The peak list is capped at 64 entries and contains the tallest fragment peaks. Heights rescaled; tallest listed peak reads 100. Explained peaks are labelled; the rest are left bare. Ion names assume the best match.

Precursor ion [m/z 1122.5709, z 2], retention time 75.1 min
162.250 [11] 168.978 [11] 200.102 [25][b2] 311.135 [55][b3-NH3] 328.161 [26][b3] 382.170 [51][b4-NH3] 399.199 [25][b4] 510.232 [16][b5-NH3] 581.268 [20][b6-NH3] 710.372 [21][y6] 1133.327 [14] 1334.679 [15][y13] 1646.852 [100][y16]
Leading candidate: QAQAQAPSQGPSQAAISEAYIK
Estimated probability: 0.90
Monoisotopic mass: 2243.1182 Da
Cleavages seen: 6 of 21
From protein: S1 motif domain-containing protein (CHLRE_03g148950v5, A8J2S3)
Neutral mass: 2243.127 Da
Order not shown by the fragments: Q1-A2, Q5-A6, P7-Q9, G10-I16, S17-K22

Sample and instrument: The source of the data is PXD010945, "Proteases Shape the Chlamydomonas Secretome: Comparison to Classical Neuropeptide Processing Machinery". The sample is from Chlamydomonas reinhardtii. Recorded for this sample: material: soluble secretome of mating gametes; extract: SDS-PAGE gel slice, tryptic digest. Enzymatic digestion was performed using trypsin. Mass spectrometer: Orbitrap Fusion.